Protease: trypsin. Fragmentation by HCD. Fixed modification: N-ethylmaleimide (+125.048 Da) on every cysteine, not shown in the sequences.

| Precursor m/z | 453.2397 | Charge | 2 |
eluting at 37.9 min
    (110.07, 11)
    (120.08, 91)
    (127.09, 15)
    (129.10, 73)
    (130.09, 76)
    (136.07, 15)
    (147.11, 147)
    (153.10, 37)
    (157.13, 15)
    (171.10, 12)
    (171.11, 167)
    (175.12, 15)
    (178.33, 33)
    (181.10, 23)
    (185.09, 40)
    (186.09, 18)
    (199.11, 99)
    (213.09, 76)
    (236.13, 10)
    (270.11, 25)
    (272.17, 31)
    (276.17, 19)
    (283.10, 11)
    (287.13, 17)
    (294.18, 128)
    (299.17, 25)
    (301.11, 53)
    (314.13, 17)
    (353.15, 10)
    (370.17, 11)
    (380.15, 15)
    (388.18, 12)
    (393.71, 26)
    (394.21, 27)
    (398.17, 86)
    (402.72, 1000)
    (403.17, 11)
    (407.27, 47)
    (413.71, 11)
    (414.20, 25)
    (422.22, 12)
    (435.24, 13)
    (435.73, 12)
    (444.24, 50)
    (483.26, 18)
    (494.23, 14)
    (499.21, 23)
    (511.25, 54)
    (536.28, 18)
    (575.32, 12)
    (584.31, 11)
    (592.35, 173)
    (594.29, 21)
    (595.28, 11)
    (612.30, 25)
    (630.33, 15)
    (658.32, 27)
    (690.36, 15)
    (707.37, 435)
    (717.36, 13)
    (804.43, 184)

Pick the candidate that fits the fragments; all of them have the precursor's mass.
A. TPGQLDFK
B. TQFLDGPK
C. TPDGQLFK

TPDGQLFK, candidate C.

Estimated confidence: 99%
Assignments: 147.11 = y(1), 294.18 = y(2), 407.27 = y(3), 592.35 = y(5), 707.37 = y(6), 804.43 = y(7), 402.72 = y(7) 2+, 199.11 = b(2), 314.13 = b(3), 499.21 = b(5), 612.30 = b(6), 129.10 = y(1)-H2O, 130.09 = y(1)-NH3, 276.17 = y(2)-H2O, 575.32 = y(5)-NH3, 393.71 = y(7)-H2O 2+, 394.21 = y(7)-NH3 2+, 181.10 = b(2)-H2O, 353.15 = b(4)-H2O, 594.29 = b(6)-H2O, 595.28 = b(6)-NH3, 171.11 = a(2), 444.24 = p-H2O 2+, 185.09 = int. PD-CO, 186.09 = int. GQ, 213.09 = int. PD, 270.11 = int. PDG, 299.17 = int. GQL, 301.11 = int. DGQ, 398.17 = int. PDGQ, 414.20 = int. DGQL, 511.25 = int. PDGQL, 658.32 = int. PDGQLF, 120.08 = immonium F